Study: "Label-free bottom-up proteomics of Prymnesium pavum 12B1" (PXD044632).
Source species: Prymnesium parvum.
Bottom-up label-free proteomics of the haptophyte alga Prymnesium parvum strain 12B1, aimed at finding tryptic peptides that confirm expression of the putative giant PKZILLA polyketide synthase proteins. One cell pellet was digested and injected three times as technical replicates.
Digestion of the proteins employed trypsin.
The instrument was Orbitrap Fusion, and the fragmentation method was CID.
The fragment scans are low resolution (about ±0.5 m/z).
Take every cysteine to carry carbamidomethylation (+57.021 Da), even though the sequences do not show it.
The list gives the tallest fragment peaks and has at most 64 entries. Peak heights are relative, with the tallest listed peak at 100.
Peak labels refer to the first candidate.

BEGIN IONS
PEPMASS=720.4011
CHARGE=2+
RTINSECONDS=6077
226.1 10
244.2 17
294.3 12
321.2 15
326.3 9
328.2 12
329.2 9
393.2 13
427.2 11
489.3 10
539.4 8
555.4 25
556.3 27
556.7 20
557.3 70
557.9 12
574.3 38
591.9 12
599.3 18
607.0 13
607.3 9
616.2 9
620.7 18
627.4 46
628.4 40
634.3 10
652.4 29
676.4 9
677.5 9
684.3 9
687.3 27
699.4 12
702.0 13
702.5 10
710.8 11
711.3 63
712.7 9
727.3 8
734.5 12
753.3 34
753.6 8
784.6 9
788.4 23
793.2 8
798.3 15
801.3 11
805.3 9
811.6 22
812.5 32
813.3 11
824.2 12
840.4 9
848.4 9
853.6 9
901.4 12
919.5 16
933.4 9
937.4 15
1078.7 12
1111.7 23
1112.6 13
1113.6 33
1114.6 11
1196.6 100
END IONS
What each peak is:
- y5, 574.3
- y6 +L, 687.3
- y7 +T, 788.4
- y8 +L, 901.4
- y10 +PL, 1111.7
- y11 2+ +A, 591.9
- b5, 539.4
- b6 +L, 652.4
- b7 +T, 753.3
- y2-H2O, 244.2
- y5-NH3, 557.3
- b6-H2O, 634.3
- b8-H2O, 848.4
- y5-H2O or y10 2+, 556.3
- prec-H2O 2+, 711.3
- y10 M+1, 1112.6
Top hit: AWAPLLTLPSQSR (confident)
Modified residues: none; Mass error: -3.9 ppm; Intensity explained: 35%; Bond coverage: 6 of 12; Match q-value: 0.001; Order not shown by the fragments: A1-W2, P4-L5, P9-R13